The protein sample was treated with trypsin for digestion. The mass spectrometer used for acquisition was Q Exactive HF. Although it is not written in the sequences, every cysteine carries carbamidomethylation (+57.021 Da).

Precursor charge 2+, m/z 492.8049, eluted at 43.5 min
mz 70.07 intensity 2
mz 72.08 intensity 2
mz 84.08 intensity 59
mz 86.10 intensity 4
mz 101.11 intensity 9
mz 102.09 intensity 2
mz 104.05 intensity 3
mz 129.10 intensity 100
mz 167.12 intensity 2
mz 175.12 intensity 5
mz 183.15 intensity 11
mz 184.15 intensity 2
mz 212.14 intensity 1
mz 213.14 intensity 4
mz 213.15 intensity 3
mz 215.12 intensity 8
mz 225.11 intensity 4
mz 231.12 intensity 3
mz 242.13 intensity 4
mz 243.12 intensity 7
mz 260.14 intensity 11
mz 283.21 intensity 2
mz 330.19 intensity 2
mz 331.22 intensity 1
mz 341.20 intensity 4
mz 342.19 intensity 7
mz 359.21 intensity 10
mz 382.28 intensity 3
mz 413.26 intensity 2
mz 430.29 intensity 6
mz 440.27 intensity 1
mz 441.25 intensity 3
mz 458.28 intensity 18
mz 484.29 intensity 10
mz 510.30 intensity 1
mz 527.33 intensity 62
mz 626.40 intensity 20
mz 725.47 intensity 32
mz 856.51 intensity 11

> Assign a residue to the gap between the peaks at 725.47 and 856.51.
The gap amounts to 131.04; the matching residue is methionine (M) at residue mass 131.04.

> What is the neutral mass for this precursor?
A neutral mass of 983.595 Da follows from (m/z − 1.00728) × 2.

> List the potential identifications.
{"KMVVPAALR": 0.99}

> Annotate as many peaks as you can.
70.07 [immonium P], 72.08 [immonium V], 84.08 [immonium K-NH3], 86.10 [immonium L/I], 101.11 [a1], 104.05 [immonium M], 175.12 [y1], 231.12 [internal MV], 242.13 [b2-H2O], 243.12 [b2-NH3], 260.14 [b2], 330.19 [internal MVV], 331.22 [a3], 341.20 [b3-H2O], 342.19 [b3-NH3], 359.21 [b3], 430.29 [a4], 440.27 [b4-H2O], 441.25 [b4-NH3], 458.28 [b4], 484.29 [precursor-NH3++], 510.30 [y5-NH3], 527.33 [y5], 626.40 [y6], 725.47 [y7], 856.51 [y8]

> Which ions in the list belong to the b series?
b2, b3 and b4.

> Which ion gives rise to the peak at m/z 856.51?
At m/z 856.51: y8, corresponding to the last 8 residues (MVVPAALR), charge 1+.

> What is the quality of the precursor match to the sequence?
The m/z should be 492.8048 in theory, so the error is +0.2 ppm.